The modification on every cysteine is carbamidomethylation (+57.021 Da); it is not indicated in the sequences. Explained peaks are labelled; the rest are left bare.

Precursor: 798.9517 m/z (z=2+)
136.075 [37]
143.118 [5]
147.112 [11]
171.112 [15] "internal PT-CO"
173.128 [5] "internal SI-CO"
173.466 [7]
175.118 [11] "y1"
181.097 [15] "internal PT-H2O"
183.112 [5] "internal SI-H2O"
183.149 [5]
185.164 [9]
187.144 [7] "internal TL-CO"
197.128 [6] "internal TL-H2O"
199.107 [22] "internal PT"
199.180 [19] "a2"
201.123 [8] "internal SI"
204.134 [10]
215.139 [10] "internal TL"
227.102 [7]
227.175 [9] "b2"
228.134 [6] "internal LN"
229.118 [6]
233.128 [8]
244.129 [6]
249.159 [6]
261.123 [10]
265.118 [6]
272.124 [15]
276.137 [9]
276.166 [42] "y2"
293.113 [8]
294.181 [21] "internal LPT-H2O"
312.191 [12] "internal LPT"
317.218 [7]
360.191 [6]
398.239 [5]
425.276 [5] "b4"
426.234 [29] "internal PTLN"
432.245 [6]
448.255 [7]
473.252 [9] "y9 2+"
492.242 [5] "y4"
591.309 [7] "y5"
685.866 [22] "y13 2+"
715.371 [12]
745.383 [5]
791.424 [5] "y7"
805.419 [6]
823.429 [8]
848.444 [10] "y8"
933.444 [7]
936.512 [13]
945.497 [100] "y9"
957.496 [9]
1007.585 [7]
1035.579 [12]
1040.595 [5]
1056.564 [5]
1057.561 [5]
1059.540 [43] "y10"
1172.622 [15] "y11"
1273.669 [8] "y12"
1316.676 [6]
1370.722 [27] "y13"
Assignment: ILPTLNPGSIVTDTR (0.99)
Modified residues: none; Monoisotopic mass: 1595.8883 Da; Error: +0.4 ppm; Explained intensity: 63%; Stretches of unproven order: S9-I10, T12-D13

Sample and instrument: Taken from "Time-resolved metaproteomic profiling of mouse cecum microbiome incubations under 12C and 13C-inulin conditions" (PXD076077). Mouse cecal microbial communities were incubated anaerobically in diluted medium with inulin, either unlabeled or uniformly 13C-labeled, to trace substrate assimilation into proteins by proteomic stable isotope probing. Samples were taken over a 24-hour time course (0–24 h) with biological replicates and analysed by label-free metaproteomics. Protease for the digest: trypsin. Recorded with HCD fragmentation (instrument: Orbitrap Fusion).